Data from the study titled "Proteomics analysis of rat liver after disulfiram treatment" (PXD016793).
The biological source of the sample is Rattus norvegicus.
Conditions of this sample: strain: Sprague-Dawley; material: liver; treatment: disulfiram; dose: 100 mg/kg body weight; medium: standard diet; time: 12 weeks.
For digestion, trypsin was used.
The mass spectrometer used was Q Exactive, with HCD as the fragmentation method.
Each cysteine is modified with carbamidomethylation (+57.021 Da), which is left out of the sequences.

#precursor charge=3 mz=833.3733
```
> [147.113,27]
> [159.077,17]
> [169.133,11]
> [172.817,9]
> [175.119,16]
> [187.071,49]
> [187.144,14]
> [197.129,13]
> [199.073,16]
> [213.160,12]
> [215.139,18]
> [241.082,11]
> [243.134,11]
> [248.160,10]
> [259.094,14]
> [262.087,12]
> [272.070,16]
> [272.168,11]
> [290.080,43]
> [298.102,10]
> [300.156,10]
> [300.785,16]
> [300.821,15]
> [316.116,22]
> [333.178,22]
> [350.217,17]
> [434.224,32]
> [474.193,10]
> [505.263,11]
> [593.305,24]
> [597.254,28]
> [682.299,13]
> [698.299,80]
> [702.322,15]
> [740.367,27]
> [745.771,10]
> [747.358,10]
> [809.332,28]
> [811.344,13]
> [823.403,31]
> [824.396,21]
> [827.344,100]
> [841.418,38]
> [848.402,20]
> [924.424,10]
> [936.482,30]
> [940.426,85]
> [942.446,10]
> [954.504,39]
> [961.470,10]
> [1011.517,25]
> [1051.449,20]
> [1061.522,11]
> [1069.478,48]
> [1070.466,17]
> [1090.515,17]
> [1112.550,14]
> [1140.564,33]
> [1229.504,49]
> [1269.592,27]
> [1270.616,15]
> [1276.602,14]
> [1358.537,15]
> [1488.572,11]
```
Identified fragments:
| m/z | ion |
|---|---|
| 827.344 | y7 |
| 940.426 | y8 |
| 698.299 | y6 |
| 1229.504 | y10 |
| 187.071 | int GE |
| 1069.478 | y9 |
| 290.080 | int EC |
| 954.504 | b8 |
| 841.418 | b7 |
| 1140.564 | b10 |
| 434.224 | y4 |
| 823.403 | b7-H2O |
| 936.482 | b8-H2O |
| 597.254 | y5 |
| 809.332 | y7-H2O |
| 147.113 | y1 |
| 740.367 | b6 |
| 1269.592 | b11 |
| 1011.517 | b9 |
| 593.305 | b5 |
| 316.116 | int GEE |
| 333.178 | y3 |
| 824.396 | b7-NH3 |
| 1051.449 | y9-H2O |
| 215.139 | int TL |
| 350.217 | b3 |
| 159.077 | int TG |
| 272.070 | int EC-H2O |
| 1358.537 | y11 |
| 187.144 | int TL-CO |
| 259.094 | int EE |
| 197.129 | int TL-H2O |
| 213.160 | b2 |
| 262.087 | int EC-CO |
| 243.134 | int EL |
| 241.082 | int EE-H2O |
| 298.102 | int GEE-H2O |
| 300.156 | int LGE |
Possible identities:
#1 VIHNEFTLGEECELETM[Dioxidation]TGEK (0.90)
Precursor mass error: -0.3 ppm | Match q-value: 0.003 | Protein match: Fatty acid-binding protein, liver (Fabp1, P02692) | Residues: 58-78 | Observed mass: 2497.098 Da | Residues the ladder does not order: V1-I2, N4-E5, G19-E20